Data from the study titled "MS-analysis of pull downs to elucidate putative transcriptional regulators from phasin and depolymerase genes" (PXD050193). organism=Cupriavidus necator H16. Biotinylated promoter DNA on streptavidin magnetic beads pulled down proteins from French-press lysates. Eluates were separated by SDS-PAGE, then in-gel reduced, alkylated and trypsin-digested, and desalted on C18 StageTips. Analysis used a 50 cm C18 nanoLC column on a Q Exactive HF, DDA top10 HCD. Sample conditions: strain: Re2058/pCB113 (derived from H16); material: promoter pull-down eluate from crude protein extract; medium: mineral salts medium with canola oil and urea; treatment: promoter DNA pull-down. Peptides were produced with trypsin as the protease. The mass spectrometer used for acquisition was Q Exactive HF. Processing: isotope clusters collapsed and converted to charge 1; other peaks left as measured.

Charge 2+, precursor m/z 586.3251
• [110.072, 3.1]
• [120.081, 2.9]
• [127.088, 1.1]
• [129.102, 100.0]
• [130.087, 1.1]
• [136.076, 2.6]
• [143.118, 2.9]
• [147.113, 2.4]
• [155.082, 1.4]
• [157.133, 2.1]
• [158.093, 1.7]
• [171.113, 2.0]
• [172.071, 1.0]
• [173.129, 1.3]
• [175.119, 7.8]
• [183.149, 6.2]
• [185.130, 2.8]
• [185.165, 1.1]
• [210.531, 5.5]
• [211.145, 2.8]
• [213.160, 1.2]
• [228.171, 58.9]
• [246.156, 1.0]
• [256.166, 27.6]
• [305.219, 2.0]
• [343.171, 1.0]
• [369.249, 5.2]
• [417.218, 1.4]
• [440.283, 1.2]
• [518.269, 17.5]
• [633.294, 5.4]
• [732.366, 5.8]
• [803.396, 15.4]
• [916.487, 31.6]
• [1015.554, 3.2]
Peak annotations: 175.119 y1 | 246.156 y2 | 417.218 y4 | 518.269 y5 | 633.294 y6 | 732.366 y7 | 803.396 y8 | 916.487 y9 | 1015.554 y10 | 256.166 b2 | 369.249 b3 | 440.283 b4 | 158.093 y1-NH3 | 343.171 y3-NH3 | 129.102 a1 | 228.171 a2 | 143.118 int AV-CO | 157.133 int IA-CO | 171.113 int AV | 172.071 int GN | 185.130 int IA | 185.165 int VI-CO | 213.160 int VI
Sequences that fit:
1) (cam)-VVIAVDTGNAR [0.85]
Elemental formula: C49H86N16O17 | Calculated monoisotopic mass: 1170.6357 Da | Error: -0.0 ppm | Bond coverage: 9 of 10 | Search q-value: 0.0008 | From protein: Probable cytosol aminopeptidase (pepA, Q0K7F5) | Residues: 175-185 | Protein's organism: Cupriavidus necator | Order not fixed by the main ion series: G8-N9